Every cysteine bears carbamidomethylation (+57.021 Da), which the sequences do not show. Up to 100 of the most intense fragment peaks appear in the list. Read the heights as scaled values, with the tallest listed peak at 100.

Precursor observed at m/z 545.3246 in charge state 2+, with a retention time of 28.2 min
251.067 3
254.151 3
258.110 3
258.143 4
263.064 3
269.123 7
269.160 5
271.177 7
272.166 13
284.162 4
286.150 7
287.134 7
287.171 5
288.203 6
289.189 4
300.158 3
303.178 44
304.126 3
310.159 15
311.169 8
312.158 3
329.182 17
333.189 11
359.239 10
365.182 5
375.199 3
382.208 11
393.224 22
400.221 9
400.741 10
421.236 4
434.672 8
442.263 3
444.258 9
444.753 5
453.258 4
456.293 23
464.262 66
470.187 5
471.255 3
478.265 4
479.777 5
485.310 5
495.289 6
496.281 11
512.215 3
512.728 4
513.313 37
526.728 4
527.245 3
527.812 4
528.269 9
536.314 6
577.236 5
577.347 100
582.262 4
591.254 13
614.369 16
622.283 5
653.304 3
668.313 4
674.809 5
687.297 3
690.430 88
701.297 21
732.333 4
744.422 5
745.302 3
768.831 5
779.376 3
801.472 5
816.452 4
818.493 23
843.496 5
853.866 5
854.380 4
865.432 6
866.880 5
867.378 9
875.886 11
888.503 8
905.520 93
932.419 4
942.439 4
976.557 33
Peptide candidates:
1) LASQLLAFAR 99%
PTMs: none | Monoisotopic mass: 1088.6342 Da | Explained intensity: 54% | Bonds covered: 7 of 9 | Measured neutral mass: 1088.635 Da
Assignments: 254.151 -> b3-H2O+, 269.123 -> int(ASQ-H2O), 287.134 -> int(ASQ), 311.169 -> int(SQL-H2O), 329.182 -> int(SQL), 382.208 -> b4-H2O+, 393.224 -> y3+, 400.221 -> b4+, 442.263 -> int(SQLL), 444.258 -> y8-H2O++, 444.753 -> y8-NH3++, 464.262 -> y4+, 479.777 -> y9-H2O++, 495.289 -> b5-H2O+, 496.281 -> b5-NH3+, 536.314 -> precursor-H2O++, 577.347 -> y5+, 690.430 -> y6+, 818.493 -> y7+, 888.503 -> y8-NH3+, 905.520 -> y8+, 976.557 -> y9+

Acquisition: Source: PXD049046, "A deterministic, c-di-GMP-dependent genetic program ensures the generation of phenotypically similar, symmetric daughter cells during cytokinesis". The sample was taken from Myxococcus xanthus. Conditions of this sample: material: cells; treatment: biotin 100 µM and cephalexin 35 µg/ml; time: 4 h; medium: 1% CTT liquid medium; extract: streptavidin enrichment of biotinylated proteins, on-bead tryptic digest. The proteins had been digested by trypsin. The mass spectrometer used was Orbitrap Exploris 480, with HCD as the fragmentation method.